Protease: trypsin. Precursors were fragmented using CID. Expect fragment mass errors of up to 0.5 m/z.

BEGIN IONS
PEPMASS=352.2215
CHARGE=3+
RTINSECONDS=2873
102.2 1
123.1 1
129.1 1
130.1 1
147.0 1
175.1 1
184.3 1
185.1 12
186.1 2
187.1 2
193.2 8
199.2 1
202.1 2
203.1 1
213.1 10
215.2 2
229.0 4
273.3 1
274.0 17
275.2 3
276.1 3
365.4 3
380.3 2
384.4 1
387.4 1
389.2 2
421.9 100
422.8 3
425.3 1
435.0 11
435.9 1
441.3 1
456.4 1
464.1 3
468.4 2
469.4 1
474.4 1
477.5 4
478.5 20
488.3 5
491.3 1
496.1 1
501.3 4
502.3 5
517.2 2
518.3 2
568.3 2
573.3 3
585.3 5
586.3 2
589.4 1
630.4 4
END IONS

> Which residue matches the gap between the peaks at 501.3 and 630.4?
The spacing comes out at 129.1. That corresponds to glutamate (E), residue mass 129.0.

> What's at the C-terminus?
Lysine, i.e. K.

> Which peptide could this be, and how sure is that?
VLLVEPEKK
Conf.: 99%

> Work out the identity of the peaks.
501.3 y4, 630.4 y5, 365.4 y6²⁺, 421.9 y7²⁺, 478.5 y8²⁺, 185.1 a2, 213.1 b2 or b4²⁺

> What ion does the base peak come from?
m/z 421.9 is assigned as y7²⁺, that is, the last 7 residues (LVEPEKK), charge 2+.